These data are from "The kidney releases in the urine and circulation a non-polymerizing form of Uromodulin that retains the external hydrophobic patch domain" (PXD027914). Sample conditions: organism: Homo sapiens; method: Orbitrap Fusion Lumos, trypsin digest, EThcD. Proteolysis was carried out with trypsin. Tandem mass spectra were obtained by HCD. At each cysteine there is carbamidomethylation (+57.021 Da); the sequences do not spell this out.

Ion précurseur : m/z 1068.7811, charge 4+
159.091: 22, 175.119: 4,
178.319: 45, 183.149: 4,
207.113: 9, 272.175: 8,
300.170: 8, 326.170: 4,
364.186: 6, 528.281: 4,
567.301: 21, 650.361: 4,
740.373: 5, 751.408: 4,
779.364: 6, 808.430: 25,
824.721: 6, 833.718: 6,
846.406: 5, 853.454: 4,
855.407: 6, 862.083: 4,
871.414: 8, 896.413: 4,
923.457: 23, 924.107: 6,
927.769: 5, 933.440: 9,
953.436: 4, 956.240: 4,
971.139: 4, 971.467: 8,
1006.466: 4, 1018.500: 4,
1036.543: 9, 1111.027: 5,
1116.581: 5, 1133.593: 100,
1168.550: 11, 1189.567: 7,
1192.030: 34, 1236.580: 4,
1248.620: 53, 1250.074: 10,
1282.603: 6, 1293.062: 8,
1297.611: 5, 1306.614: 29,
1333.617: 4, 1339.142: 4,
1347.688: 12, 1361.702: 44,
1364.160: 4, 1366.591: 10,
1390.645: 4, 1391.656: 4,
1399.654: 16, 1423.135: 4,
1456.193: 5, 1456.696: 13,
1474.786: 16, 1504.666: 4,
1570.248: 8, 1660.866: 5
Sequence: AYPTHGILGEETGLHKGSGEGEDYLWIIDPLDGTTNFLR, probability 90%
Precursor error: +3.3 ppm; Cleavages seen: 16 of 38; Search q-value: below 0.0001; Order not shown by the fragments: A1-I7, G9-E22, T35-L38
Fragment assignments:
  175.119 y1 +R
  650.361 y5
  751.408 y6 +T
  808.430 y7 +G
  923.457 y8 +D
  1036.543 y9 +L
  1133.593 y10 +P
  567.301 y10^2
  1248.620 y11 +D
  1361.702 y12 +I
  1474.786 y13 +I
  1660.866 y14 +W
  740.373 b7
  853.454 b8 +L
  1111.027 b22^2
  779.364 b23^3 +D
  1250.074 b24^2 +Y
  833.718 b24^3
  1306.614 b25^2 +L
  871.414 b25^3
  1399.654 b26^2 +W
  933.440 b26^3
  1456.193 b27^2 +I
  971.139 b27^3
  1570.248 b29^2 +ID
  1297.611 b25-18^2
  1390.645 b26-18^2
  207.113 a2
  272.175 int(LW-28)
  300.170 int(LW)
  326.170 int(IDP)
  528.281 int(WIID)
  159.091 Imm-W
  971.467 b27^3 13C
  1456.696 b27^2 13C